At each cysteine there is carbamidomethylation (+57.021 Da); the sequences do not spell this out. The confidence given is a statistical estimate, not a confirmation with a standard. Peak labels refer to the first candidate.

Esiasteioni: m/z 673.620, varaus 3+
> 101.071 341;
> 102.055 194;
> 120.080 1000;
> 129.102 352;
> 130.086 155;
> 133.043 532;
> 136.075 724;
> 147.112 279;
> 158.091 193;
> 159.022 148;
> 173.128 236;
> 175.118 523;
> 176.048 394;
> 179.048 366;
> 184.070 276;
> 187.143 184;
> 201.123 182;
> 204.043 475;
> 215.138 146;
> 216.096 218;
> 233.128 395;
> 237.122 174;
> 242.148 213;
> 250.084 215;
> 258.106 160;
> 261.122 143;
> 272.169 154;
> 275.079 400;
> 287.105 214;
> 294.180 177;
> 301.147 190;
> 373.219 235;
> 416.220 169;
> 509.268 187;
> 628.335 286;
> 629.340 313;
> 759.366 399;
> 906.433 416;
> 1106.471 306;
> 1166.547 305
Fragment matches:
147.112: y1
294.180: y2
509.268: y5
759.366: y7
906.433: y8
1166.547: y10
204.043: b1
275.079: b2
129.102: y1-H2O
130.086: y1-NH3
176.048: a1
216.096: internal SQ
233.128: internal PY-CO
258.106: internal QE
261.122: internal PY
101.071: imm Q
102.055: imm E
120.080: imm F
133.043: imm C(cam)
136.075: imm Y
Interpretation: (carb)-CAFSSQEPYFSYSGAFK - good, 90%
Mods: carbamylation on the N-terminus | Theoretical neutral mass: 2017.8516 Da | Share of listed intensity explained: 61% | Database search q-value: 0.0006 | From protein: Lactotransferrin (LTF, P02788) | Location: 200-216 | Species: Homo sapiens | Neutral mass: 2017.838 Da | Order taken from the database: F3-E7, P8-Y9, S11-Y12, S13-A15

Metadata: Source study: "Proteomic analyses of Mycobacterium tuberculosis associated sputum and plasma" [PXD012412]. Species in the dataset: Mycobacterium tuberculosis and Homo sapiens. Proteins digested by filter-aided sample preparation (FASP) with trypsin; shotgun LC-MS/MS on an Ultimate 3000 nano-LC coupled to a Q Exactive mass spectrometer, data-dependent acquisition. Protein digestion was performed with trypsin. MS instrument: Q Exactive | fragmentation: HCD.